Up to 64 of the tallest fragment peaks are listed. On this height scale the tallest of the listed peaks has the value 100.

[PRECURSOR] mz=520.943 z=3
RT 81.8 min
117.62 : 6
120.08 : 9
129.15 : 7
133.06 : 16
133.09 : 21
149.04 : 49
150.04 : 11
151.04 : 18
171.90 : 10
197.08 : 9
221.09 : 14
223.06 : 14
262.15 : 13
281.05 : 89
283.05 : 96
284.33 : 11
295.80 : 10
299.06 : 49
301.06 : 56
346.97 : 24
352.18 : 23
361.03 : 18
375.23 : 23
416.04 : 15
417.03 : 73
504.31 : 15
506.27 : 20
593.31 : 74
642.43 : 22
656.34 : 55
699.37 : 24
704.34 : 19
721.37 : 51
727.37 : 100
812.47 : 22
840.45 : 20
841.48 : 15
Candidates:
1) RQEIEALQSMISR (near certain)
Modifications: none
Formula: C64H113N21O22S
Calculated mass: 1559.8090 Da
Share of listed intensity explained: 40%
Backbone bonds with an ion: 7 of 12
Neutral mass: 1559.807 Da
Residues the ladder does not order: R1-E5, S12-R13
Assignments:
117.62 : 6 [unassigned]
120.08 : 9 [unassigned]
129.15 : 7 [unassigned]
133.06 : 16 [unassigned]
133.09 : 21 [unassigned]
149.04 : 49 [unassigned]
150.04 : 11 [unassigned]
151.04 : 18 [unassigned]
171.90 : 10 [unassigned]
197.08 : 9 [unassigned]
221.09 : 14 [unassigned]
223.06 : 14 [unassigned]
262.15 : 13 [y2]
281.05 : 89 [unassigned]
283.05 : 96 [unassigned]
284.33 : 11 [unassigned]
295.80 : 10 [unassigned]
299.06 : 49 [unassigned]
301.06 : 56 [unassigned]
346.97 : 24 [unassigned]
352.18 : 23 [y6-H2O^2]
361.03 : 18 [unassigned]
375.23 : 23 [y3]
416.04 : 15 [unassigned]
417.03 : 73 [unassigned]
504.31 : 15 [unassigned]
506.27 : 20 [y4]
593.31 : 74 [y5]
642.43 : 22 [unassigned]
656.34 : 55 [b5]
699.37 : 24 [a6]
704.34 : 19 [y6-NH3]
721.37 : 51 [y6]
727.37 : 100 [b6]
812.47 : 22 [a7]
840.45 : 20 [b7]
841.48 : 15 [unassigned]

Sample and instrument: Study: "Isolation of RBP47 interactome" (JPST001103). Species: Arabidopsis thaliana. Leaf extracts immunoprecipitated with anti-GFP magnetic beads (µMACS), on-bead trypsin digestion, stage-tip desalting; nanoLC C18 (Waters BEH, 25 cm) on Orbitrap Eclipse, DDA HCD, label-free iBAQ quantification in MaxQuant. Sample conditions: material: leaf; extract: anti-GFP immunoprecipitate, on-bead tryptic digest. The enzyme used for digestion was trypsin.